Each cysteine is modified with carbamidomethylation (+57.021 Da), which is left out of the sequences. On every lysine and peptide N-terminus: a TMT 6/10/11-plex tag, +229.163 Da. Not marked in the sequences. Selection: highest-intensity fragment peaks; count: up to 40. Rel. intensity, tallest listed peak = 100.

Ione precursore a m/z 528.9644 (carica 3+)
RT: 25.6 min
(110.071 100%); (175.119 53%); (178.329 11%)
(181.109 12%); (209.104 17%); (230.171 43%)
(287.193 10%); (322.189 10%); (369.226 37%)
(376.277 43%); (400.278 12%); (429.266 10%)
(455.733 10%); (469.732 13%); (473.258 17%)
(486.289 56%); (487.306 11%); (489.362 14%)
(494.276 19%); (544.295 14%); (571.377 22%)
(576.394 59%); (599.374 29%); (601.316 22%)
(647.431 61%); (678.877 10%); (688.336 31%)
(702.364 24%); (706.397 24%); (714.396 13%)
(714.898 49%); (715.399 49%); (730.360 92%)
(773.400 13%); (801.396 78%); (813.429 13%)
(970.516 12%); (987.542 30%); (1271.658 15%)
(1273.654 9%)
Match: NEAGEAHASIK
P(correct): 99%
Alternatives: none found
Mass error: +2.6 ppm; Matched intensity: 53%; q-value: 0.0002; Source protein: Myosin-binding protein C, slow-type (MYBPC1, Q00872); Protein's organism: Homo sapiens; Precursor neutral mass: 1583.871 Da
Assignments: [(110.071, "immonium H"), (181.109, "internal AH-CO"), (209.104, "internal AH"), (230.171, "whole tag"), (376.277, "y1"), (469.732, "b7^2+"), (473.258, "b2"), (489.362, "y2"), (544.295, "b3"), (576.394, "y3"), (601.316, "b4"), (647.431, "y4"), (702.364, "a5"), (730.360, "b5"), (773.400, "a6"), (801.396, "b6")]

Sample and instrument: Species of origin: Homo sapiens. Sample conditions: material: lower extremity artery. The protease here was trypsin. Tandem mass spectra were obtained on TripleTOF 5600 by means of HCD fragmentation.